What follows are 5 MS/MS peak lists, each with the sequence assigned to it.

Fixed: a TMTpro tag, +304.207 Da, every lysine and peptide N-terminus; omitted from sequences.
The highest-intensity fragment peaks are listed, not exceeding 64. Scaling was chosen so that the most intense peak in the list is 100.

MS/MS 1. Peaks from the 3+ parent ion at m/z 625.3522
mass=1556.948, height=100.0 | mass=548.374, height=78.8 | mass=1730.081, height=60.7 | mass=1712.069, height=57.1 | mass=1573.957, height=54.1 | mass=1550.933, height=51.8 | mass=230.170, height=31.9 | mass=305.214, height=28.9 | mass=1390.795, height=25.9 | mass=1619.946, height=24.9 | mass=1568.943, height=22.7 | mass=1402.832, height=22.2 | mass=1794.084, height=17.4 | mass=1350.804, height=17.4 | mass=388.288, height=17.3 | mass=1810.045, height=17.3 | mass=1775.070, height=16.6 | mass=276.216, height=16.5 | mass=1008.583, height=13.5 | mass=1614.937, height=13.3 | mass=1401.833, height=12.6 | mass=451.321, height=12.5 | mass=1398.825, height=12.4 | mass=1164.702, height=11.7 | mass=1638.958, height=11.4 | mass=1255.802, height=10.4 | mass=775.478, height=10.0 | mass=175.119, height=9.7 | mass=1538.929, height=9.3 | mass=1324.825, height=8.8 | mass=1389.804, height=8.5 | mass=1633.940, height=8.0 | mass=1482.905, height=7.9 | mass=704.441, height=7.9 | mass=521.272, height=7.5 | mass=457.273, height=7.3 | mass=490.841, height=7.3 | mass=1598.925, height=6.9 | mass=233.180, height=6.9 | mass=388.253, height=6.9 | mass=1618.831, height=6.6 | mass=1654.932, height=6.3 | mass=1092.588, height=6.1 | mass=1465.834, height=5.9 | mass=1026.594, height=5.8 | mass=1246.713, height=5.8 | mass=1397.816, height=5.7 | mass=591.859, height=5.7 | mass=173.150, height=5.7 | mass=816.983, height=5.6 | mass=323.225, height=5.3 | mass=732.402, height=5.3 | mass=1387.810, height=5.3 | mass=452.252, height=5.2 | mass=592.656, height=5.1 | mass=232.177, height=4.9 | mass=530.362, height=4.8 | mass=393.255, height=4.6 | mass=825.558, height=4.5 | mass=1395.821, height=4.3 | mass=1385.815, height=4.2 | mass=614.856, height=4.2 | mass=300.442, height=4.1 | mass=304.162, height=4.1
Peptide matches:
1. M[Oxidation]S[Phospho]FQKPK, probability 90%
Matched peaks:
mass=1556.948, height=100.0 n/a | mass=548.374, height=78.8 y2 | mass=1730.081, height=60.7 n/a | mass=1712.069, height=57.1 n/a | mass=1573.957, height=54.1 n/a | mass=1550.933, height=51.8 n/a | mass=230.170, height=31.9 n/a | mass=305.214, height=28.9 cleaved tag | mass=1390.795, height=25.9 n/a | mass=1619.946, height=24.9 n/a | mass=1568.943, height=22.7 n/a | mass=1402.832, height=22.2 n/a | mass=1794.084, height=17.4 n/a | mass=1350.804, height=17.4 n/a | mass=388.288, height=17.3 n/a | mass=1810.045, height=17.3 n/a | mass=1775.070, height=16.6 n/a | mass=276.216, height=16.5 n/a | mass=1008.583, height=13.5 n/a | mass=1614.937, height=13.3 n/a | mass=1401.833, height=12.6 n/a | mass=451.321, height=12.5 y1 | mass=1398.825, height=12.4 n/a | mass=1164.702, height=11.7 n/a | mass=1638.958, height=11.4 n/a | mass=1255.802, height=10.4 y5 | mass=775.478, height=10.0 n/a | mass=175.119, height=9.7 n/a | mass=1538.929, height=9.3 n/a | mass=1324.825, height=8.8 y6-H3PO4 | mass=1389.804, height=8.5 n/a | mass=1633.940, height=8.0 n/a | mass=1482.905, height=7.9 n/a | mass=704.441, height=7.9 n/a | mass=521.272, height=7.5 b2-H3PO4 | mass=457.273, height=7.3 n/a | mass=490.841, height=7.3 y3²⁺ | mass=1598.925, height=6.9 n/a | mass=233.180, height=6.9 n/a | mass=388.253, height=6.9 n/a | mass=1618.831, height=6.6 n/a | mass=1654.932, height=6.3 n/a | mass=1092.588, height=6.1 n/a | mass=1465.834, height=5.9 n/a | mass=1026.594, height=5.8 n/a | mass=1246.713, height=5.8 n/a | mass=1397.816, height=5.7 n/a | mass=591.859, height=5.7 n/a | mass=173.150, height=5.7 n/a | mass=816.983, height=5.6 n/a | mass=323.225, height=5.3 n/a | mass=732.402, height=5.3 n/a | mass=1387.810, height=5.3 n/a | mass=452.252, height=5.2 b1 | mass=592.656, height=5.1 n/a | mass=232.177, height=4.9 n/a | mass=530.362, height=4.8 y2-H2O | mass=393.255, height=4.6 n/a | mass=825.558, height=4.5 n/a | mass=1395.821, height=4.3 n/a | mass=1385.815, height=4.2 n/a | mass=614.856, height=4.2 b5-H3PO4²⁺ | mass=300.442, height=4.1 n/a | mass=304.162, height=4.1 n/a

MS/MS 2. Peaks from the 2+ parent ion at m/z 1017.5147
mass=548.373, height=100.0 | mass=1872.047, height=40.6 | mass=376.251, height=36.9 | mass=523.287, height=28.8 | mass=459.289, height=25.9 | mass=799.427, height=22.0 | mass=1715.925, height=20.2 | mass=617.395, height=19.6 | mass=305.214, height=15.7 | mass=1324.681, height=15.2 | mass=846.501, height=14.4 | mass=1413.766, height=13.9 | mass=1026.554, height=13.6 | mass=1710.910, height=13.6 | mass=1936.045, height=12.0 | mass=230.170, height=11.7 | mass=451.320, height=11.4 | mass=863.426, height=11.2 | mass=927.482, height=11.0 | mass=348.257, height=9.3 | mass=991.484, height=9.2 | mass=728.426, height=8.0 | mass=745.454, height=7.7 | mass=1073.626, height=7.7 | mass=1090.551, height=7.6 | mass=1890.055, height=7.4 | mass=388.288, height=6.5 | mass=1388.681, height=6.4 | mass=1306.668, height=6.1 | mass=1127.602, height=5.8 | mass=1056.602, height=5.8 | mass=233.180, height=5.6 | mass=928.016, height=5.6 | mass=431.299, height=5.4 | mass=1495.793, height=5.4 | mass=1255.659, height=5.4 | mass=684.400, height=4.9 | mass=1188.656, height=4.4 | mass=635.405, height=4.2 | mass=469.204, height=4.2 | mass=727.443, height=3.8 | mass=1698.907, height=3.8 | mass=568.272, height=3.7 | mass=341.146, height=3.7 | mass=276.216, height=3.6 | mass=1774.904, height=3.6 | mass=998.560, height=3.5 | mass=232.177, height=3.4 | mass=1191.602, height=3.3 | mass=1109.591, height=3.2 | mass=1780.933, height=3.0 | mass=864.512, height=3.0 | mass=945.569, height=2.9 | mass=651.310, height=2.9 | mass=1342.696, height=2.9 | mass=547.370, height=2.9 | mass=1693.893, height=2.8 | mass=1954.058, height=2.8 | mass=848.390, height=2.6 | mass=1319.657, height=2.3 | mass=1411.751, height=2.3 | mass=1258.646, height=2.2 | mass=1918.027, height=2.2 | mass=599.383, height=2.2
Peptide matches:
1. AM[Oxidation]PQDQVTQS[Phospho]PK, probability 99%
Matched peaks:
mass=548.373, height=100.0 y2 | mass=1872.047, height=40.6 n/a | mass=376.251, height=36.9 b1 | mass=523.287, height=28.8 b2 | mass=459.289, height=25.9 b2-CH4SO | mass=799.427, height=22.0 b5-CH4SO | mass=1715.925, height=20.2 n/a | mass=617.395, height=19.6 y3-H3PO4 | mass=305.214, height=15.7 cleaved tag | mass=1324.681, height=15.2 n/a | mass=846.501, height=14.4 y5-H3PO4 | mass=1413.766, height=13.9 y10-H3PO4 | mass=1026.554, height=13.6 b7-CH4SO | mass=1710.910, height=13.6 n/a | mass=1936.045, height=12.0 n/a | mass=230.170, height=11.7 n/a | mass=451.320, height=11.4 y1 | mass=863.426, height=11.2 b5 | mass=927.482, height=11.0 b6-CH4SO | mass=348.257, height=9.3 a1 | mass=991.484, height=9.2 b6 | mass=728.426, height=8.0 n/a | mass=745.454, height=7.7 y4-H3PO4 | mass=1073.626, height=7.7 y7-H3PO4 | mass=1090.551, height=7.6 b7 | mass=1890.055, height=7.4 n/a | mass=388.288, height=6.5 n/a | mass=1388.681, height=6.4 b10-H3PO4 | mass=1306.668, height=6.1 n/a | mass=1127.602, height=5.8 b8-CH4SO | mass=1056.602, height=5.8 n/a | mass=233.180, height=5.6 n/a | mass=928.016, height=5.6 n/a | mass=431.299, height=5.4 n/a | mass=1495.793, height=5.4 n/a | mass=1255.659, height=5.4 b9-CH4SO | mass=684.400, height=4.9 b4-CH4SO | mass=1188.656, height=4.4 y8-H3PO4 | mass=635.405, height=4.2 n/a | mass=469.204, height=4.2 PQDQ internal | mass=727.443, height=3.8 n/a | mass=1698.907, height=3.8 n/a | mass=568.272, height=3.7 PQDQV internal | mass=341.146, height=3.7 PQD internal | mass=276.216, height=3.6 n/a | mass=1774.904, height=3.6 n/a | mass=998.560, height=3.5 n/a | mass=232.177, height=3.4 n/a | mass=1191.602, height=3.3 b8 | mass=1109.591, height=3.2 n/a | mass=1780.933, height=3.0 n/a | mass=864.512, height=3.0 n/a | mass=945.569, height=2.9 y6-H3PO4 | mass=651.310, height=2.9 n/a | mass=1342.696, height=2.9 n/a | mass=547.370, height=2.9 n/a | mass=1693.893, height=2.8 n/a | mass=1954.058, height=2.8 n/a | mass=848.390, height=2.6 n/a | mass=1319.657, height=2.3 b9 | mass=1411.751, height=2.3 n/a | mass=1258.646, height=2.2 n/a | mass=1918.027, height=2.2 n/a | mass=599.383, height=2.2 n/a

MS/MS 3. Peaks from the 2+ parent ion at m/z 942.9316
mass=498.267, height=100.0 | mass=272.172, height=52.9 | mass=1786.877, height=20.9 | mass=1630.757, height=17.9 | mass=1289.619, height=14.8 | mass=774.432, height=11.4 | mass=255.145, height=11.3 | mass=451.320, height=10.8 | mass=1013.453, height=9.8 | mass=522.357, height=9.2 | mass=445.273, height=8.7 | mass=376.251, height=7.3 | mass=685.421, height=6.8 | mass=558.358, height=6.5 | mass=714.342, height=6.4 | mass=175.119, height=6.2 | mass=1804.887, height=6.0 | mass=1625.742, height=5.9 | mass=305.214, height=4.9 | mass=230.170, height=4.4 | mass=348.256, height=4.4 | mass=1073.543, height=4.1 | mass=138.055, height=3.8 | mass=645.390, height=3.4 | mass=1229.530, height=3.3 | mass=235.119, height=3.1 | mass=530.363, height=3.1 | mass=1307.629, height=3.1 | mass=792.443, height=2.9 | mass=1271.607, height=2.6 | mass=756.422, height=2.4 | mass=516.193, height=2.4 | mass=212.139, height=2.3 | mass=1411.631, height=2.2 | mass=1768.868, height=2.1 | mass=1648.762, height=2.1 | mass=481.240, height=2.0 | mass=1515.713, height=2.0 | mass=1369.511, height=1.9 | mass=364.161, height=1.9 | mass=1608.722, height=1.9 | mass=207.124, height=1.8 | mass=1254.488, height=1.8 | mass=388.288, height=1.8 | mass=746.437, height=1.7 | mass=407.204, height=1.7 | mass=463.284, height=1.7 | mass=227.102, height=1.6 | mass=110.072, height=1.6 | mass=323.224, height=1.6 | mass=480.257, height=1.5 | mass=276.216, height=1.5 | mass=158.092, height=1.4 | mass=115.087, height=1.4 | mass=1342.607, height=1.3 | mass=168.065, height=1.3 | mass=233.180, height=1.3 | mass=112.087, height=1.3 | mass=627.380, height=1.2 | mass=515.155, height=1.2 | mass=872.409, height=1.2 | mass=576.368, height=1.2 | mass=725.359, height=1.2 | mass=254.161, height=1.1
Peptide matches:
1. AS[Phospho]ISEPSDTDPEPR, probability 90%
2. ASIS[Phospho]EPSDTDPEPR, probability 5%
Matched peaks under the best match:
mass=498.267, height=100.0 y4 | mass=272.172, height=52.9 y2 | mass=1786.877, height=20.9 n/a | mass=1630.757, height=17.9 n/a | mass=1289.619, height=14.8 b10-H3PO4 | mass=774.432, height=11.4 b5-H3PO4 | mass=255.145, height=11.3 y2-NH3 | mass=451.320, height=10.8 n/a | mass=1013.453, height=9.8 y9 | mass=522.357, height=9.2 n/a | mass=445.273, height=8.7 b2-H3PO4 | mass=376.251, height=7.3 b1 | mass=685.421, height=6.8 n/a | mass=558.358, height=6.5 b3-H3PO4 | mass=714.342, height=6.4 y6 | mass=175.119, height=6.2 y1 | mass=1804.887, height=6.0 n/a | mass=1625.742, height=5.9 n/a | mass=305.214, height=4.9 cleaved tag | mass=230.170, height=4.4 n/a | mass=348.256, height=4.4 a1 | mass=1073.543, height=4.1 b8-H3PO4 | mass=138.055, height=3.8 n/a | mass=645.390, height=3.4 b4-H3PO4 | mass=1229.530, height=3.3 y11 | mass=235.119, height=3.1 n/a | mass=530.363, height=3.1 n/a | mass=1307.629, height=3.1 n/a | mass=792.443, height=2.9 n/a | mass=1271.607, height=2.6 n/a | mass=756.422, height=2.4 n/a | mass=516.193, height=2.4 PSDTD internal | mass=212.139, height=2.3 n/a | mass=1411.631, height=2.2 y13-H3PO4 | mass=1768.868, height=2.1 n/a | mass=1648.762, height=2.1 n/a | mass=481.240, height=2.0 y4-NH3 | mass=1515.713, height=2.0 b12-H3PO4 | mass=1369.511, height=1.9 n/a | mass=364.161, height=1.9 n/a | mass=1608.722, height=1.9 n/a | mass=207.124, height=1.8 n/a | mass=1254.488, height=1.8 n/a | mass=388.288, height=1.8 n/a | mass=746.437, height=1.7 n/a | mass=407.204, height=1.7 n/a | mass=463.284, height=1.7 n/a | mass=227.102, height=1.6 EP internal | mass=110.072, height=1.6 n/a | mass=323.224, height=1.6 n/a | mass=480.257, height=1.5 y4-H2O | mass=276.216, height=1.5 n/a | mass=158.092, height=1.4 y1-NH3 | mass=115.087, height=1.4 n/a | mass=1342.607, height=1.3 y12 | mass=168.065, height=1.3 n/a | mass=233.180, height=1.3 n/a | mass=112.087, height=1.3 imm(R-NH3) | mass=627.380, height=1.2 n/a | mass=515.155, height=1.2 n/a | mass=872.409, height=1.2 b5 | mass=576.368, height=1.2 n/a | mass=725.359, height=1.2 b4-H2O | mass=254.161, height=1.1 y2-H2O

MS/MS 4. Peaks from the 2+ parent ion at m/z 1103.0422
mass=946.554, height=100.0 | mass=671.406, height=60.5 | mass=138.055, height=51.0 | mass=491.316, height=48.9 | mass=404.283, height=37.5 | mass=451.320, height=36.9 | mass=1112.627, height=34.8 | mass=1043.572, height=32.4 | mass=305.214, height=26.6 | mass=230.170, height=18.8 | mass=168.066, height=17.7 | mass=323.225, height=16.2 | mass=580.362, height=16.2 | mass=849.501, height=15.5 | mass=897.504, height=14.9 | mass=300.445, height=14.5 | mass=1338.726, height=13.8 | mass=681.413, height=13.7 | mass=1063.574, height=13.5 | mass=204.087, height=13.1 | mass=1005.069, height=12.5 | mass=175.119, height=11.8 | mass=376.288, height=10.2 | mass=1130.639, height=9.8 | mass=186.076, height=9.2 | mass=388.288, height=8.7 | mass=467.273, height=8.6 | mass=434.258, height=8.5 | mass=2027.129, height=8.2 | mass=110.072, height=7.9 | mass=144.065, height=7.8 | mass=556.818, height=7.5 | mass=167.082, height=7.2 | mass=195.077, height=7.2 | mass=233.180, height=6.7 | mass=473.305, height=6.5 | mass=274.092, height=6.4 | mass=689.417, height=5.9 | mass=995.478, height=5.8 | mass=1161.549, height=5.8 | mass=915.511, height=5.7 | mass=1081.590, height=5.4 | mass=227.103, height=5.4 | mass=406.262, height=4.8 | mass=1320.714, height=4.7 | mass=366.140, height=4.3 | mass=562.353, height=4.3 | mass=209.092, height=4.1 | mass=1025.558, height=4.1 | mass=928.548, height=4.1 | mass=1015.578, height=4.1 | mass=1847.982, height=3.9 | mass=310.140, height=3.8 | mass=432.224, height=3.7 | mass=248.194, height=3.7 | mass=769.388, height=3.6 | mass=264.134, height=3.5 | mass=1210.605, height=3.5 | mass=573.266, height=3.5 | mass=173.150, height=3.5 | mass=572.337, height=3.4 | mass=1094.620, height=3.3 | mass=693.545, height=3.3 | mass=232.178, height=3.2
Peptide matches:
1. VSPT[Phospho]PEPS[Phospho]PPATEK, probability 98%
Matched peaks:
mass=946.554, height=100.0 y6 | mass=671.406, height=60.5 b4-H3PO4 | mass=138.055, height=51.0 n/a | mass=491.316, height=48.9 b2 | mass=404.283, height=37.5 b1 | mass=451.320, height=36.9 y1 | mass=1112.627, height=34.8 y8-H3PO4 | mass=1043.572, height=32.4 n/a | mass=305.214, height=26.6 cleaved tag | mass=230.170, height=18.8 n/a | mass=168.066, height=17.7 n/a | mass=323.225, height=16.2 n/a | mass=580.362, height=16.2 y2 | mass=849.501, height=15.5 y5 | mass=897.504, height=14.9 b6-H3PO4 | mass=300.445, height=14.5 n/a | mass=1338.726, height=13.8 y10-H3PO4 | mass=681.413, height=13.7 y3 | mass=1063.574, height=13.5 n/a | mass=204.087, height=13.1 n/a | mass=1005.069, height=12.5 n/a | mass=175.119, height=11.8 n/a | mass=376.288, height=10.2 a1 | mass=1130.639, height=9.8 n/a | mass=186.076, height=9.2 n/a | mass=388.288, height=8.7 n/a | mass=467.273, height=8.6 n/a | mass=434.258, height=8.5 n/a | mass=2027.129, height=8.2 n/a | mass=110.072, height=7.9 n/a | mass=144.065, height=7.8 n/a | mass=556.818, height=7.5 y8-H3PO4²⁺ | mass=167.082, height=7.2 n/a | mass=195.077, height=7.2 n/a | mass=233.180, height=6.7 n/a | mass=473.305, height=6.5 b2-H2O | mass=274.092, height=6.4 n/a | mass=689.417, height=5.9 n/a | mass=995.478, height=5.8 b6 | mass=1161.549, height=5.8 b8-H3PO4 | mass=915.511, height=5.7 n/a | mass=1081.590, height=5.4 n/a | mass=227.103, height=5.4 PE internal | mass=406.262, height=4.8 n/a | mass=1320.714, height=4.7 n/a | mass=366.140, height=4.3 n/a | mass=562.353, height=4.3 y2-H2O | mass=209.092, height=4.1 PE-H2O internal | mass=1025.558, height=4.1 n/a | mass=928.548, height=4.1 y6-H2O | mass=1015.578, height=4.1 y7-H3PO4 | mass=1847.982, height=3.9 n/a | mass=310.140, height=3.8 n/a | mass=432.224, height=3.7 n/a | mass=248.194, height=3.7 n/a | mass=769.388, height=3.6 b4 | mass=264.134, height=3.5 n/a | mass=1210.605, height=3.5 y8 | mass=573.266, height=3.5 n/a | mass=173.150, height=3.5 n/a | mass=572.337, height=3.4 n/a | mass=1094.620, height=3.3 n/a | mass=693.545, height=3.3 n/a | mass=232.178, height=3.2 n/a

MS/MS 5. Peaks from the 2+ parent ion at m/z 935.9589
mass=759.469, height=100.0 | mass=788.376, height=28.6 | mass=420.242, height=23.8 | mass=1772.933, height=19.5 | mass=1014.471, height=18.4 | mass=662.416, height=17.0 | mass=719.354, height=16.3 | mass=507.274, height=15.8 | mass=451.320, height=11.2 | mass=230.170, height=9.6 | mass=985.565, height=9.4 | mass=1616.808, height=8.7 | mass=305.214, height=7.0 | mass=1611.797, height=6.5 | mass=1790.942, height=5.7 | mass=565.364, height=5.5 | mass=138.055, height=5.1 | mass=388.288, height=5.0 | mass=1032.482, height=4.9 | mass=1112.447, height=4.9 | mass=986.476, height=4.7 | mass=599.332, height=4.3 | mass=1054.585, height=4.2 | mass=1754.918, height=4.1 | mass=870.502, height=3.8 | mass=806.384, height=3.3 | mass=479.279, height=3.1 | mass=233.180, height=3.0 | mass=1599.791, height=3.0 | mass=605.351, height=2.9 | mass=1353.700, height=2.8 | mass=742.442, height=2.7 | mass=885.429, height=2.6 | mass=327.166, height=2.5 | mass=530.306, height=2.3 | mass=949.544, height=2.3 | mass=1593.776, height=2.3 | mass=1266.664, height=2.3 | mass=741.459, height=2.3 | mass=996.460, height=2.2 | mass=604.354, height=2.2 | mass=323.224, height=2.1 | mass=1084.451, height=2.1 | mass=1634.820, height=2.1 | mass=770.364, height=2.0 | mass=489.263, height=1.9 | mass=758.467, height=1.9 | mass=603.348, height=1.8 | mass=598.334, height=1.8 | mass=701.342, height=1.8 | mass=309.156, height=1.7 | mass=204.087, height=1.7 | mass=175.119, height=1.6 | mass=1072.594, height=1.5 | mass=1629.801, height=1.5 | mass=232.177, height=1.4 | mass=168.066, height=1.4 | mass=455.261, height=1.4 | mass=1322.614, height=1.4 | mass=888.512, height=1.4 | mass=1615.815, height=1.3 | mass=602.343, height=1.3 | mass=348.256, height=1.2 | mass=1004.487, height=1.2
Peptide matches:
1. DSPDS[Phospho]PEPPNK, probability 99%
Matched peaks:
mass=759.469, height=100.0 y4 | mass=788.376, height=28.6 b5-H3PO4 | mass=420.242, height=23.8 b1 | mass=1772.933, height=19.5 n/a | mass=1014.471, height=18.4 b7-H3PO4 | mass=662.416, height=17.0 y3 | mass=719.354, height=16.3 b4 | mass=507.274, height=15.8 b2 | mass=451.320, height=11.2 y1 | mass=230.170, height=9.6 n/a | mass=985.565, height=9.4 y6 | mass=1616.808, height=8.7 n/a | mass=305.214, height=7.0 cleaved tag | mass=1611.797, height=6.5 n/a | mass=1790.942, height=5.7 n/a | mass=565.364, height=5.5 y2 | mass=138.055, height=5.1 n/a | mass=388.288, height=5.0 n/a | mass=1032.482, height=4.9 n/a | mass=1112.447, height=4.9 b7 | mass=986.476, height=4.7 n/a | mass=599.332, height=4.3 n/a | mass=1054.585, height=4.2 y7-H3PO4 | mass=1754.918, height=4.1 n/a | mass=870.502, height=3.8 y5-H2O | mass=806.384, height=3.3 n/a | mass=479.279, height=3.1 a2 | mass=233.180, height=3.0 n/a | mass=1599.791, height=3.0 n/a | mass=605.351, height=2.9 n/a | mass=1353.700, height=2.8 y10-H3PO4 | mass=742.442, height=2.7 y4-NH3 | mass=885.429, height=2.6 b6-H3PO4 | mass=327.166, height=2.5 n/a | mass=530.306, height=2.3 n/a | mass=949.544, height=2.3 n/a | mass=1593.776, height=2.3 n/a | mass=1266.664, height=2.3 y9-H3PO4 | mass=741.459, height=2.3 y4-H2O | mass=996.460, height=2.2 n/a | mass=604.354, height=2.2 n/a | mass=323.224, height=2.1 n/a | mass=1084.451, height=2.1 a7 | mass=1634.820, height=2.1 n/a | mass=770.364, height=2.0 n/a | mass=489.263, height=1.9 b2-H2O | mass=758.467, height=1.9 n/a | mass=603.348, height=1.8 n/a | mass=598.334, height=1.8 n/a | mass=701.342, height=1.8 b4-H2O | mass=309.156, height=1.7 PPN internal | mass=204.087, height=1.7 n/a | mass=175.119, height=1.6 n/a | mass=1072.594, height=1.5 n/a | mass=1629.801, height=1.5 n/a | mass=232.177, height=1.4 n/a | mass=168.066, height=1.4 n/a | mass=455.261, height=1.4 n/a | mass=1322.614, height=1.4 b10-H3PO4 | mass=888.512, height=1.4 y5 | mass=1615.815, height=1.3 n/a | mass=602.343, height=1.3 n/a | mass=348.256, height=1.2 n/a | mass=1004.487, height=1.2 n/a

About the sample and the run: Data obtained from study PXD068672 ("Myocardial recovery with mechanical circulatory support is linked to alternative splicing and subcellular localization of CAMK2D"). The sample was prepared from Homo sapiens. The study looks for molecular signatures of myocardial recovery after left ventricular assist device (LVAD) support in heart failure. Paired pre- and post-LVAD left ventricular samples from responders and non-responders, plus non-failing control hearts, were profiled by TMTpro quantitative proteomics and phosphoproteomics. Protease for the digest: trypsin. Instrument | Q Exactive HF-X. Multiply charged fragments may be listed at their singly charged m/z, since the data were charge-deconvoluted.